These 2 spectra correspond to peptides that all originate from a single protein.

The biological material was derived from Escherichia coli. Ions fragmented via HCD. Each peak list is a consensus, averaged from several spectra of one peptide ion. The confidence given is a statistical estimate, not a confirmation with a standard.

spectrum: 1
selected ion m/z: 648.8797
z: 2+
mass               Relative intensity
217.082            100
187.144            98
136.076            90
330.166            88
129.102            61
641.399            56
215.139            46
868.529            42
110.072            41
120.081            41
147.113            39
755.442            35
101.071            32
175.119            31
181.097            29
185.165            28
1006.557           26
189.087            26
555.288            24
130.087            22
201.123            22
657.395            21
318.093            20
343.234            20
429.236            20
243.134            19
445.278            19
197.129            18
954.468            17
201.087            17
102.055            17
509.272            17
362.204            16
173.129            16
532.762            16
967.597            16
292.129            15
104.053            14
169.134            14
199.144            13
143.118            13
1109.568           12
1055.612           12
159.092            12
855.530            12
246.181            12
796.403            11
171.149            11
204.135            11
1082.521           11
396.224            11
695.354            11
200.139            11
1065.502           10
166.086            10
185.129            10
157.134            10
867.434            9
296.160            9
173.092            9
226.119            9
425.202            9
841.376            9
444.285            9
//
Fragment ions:
m/z 147.11: y1 +K
m/z 246.18: y2 +V
m/z 445.28: y4 +AQ
m/z 641.40: y6 +PV
m/z 755.44: y7 +N
m/z 868.53: y8 +L
m/z 967.60: y9 +V
m/z 217.08: b2 +SE
m/z 330.17: b3 +L
m/z 429.24: b4 +V
m/z 129.10: y1-H2O
m/z 130.09: y1-NH3
m/z 189.09: a2
m/z 396.22: PVAQ internal
m/z 101.07: imm Q
m/z 102.06: imm E
Best hit: SELVLNPVAQVK [firm]

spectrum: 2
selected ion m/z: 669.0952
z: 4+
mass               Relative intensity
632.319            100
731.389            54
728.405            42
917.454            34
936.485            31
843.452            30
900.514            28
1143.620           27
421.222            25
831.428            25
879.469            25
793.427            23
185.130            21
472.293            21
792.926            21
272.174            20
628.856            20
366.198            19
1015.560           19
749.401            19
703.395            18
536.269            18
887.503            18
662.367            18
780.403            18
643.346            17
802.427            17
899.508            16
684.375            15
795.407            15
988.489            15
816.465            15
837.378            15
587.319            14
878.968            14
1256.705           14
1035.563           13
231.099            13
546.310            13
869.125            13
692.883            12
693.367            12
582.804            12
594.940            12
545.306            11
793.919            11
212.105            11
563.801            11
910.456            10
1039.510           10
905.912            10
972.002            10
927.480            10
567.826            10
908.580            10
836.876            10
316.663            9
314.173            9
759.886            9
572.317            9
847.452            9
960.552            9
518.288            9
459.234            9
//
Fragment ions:
m/z 272.17: y2 +PR
m/z 472.29: y4 +SI
m/z 587.32: y5 +D
m/z 816.47: y7 +TK
m/z 887.50: y8 +A
m/z 1015.56: y9 +Q
m/z 1143.62: y10 +Q
m/z 572.32: y10++
m/z 1256.71: y11 +I
m/z 628.86: y11++
m/z 692.88: y12++ +Q
m/z 728.41: y13++ +A
m/z 792.93: y14++ +E
m/z 843.45: y15++ +T
m/z 878.97: y16++ +A
m/z 936.49: y17++ +D
m/z 972.00: y18++ +A
m/z 421.22: b3 +RYT
m/z 632.32: b5 +PN
m/z 316.66: b5++
m/z 731.39: b6 +V
m/z 366.20: b6++
m/z 802.43: b7 +A
m/z 917.45: b8 +D
m/z 459.23: b8++
m/z 988.49: b9 +A
m/z 563.80: y10-NH3++
m/z 684.38: y12-NH3++
m/z 927.48: y17-H2O++
m/z 536.27: b10-H2O++
m/z 703.40: a6
m/z 212.11: PN internal
m/z 231.10: TE internal
m/z 793.43: y14++ 13C
m/z 793.92: y14++ 13C2
m/z 879.47: y16++ 13C
Best hit: RYTPNVADATEAQIQQATKDSIPR [firm]

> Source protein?
Cytochrome bd-I ubiquinol oxidase subunit 1 (cydA, P0ABJ9).

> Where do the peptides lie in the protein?
SELVLNPVAQVK (172-183), RYTPNVADATEAQIQQATKDSIPR (359-382).

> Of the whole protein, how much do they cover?
Sequence coverage is 7% (36 of 522 residues).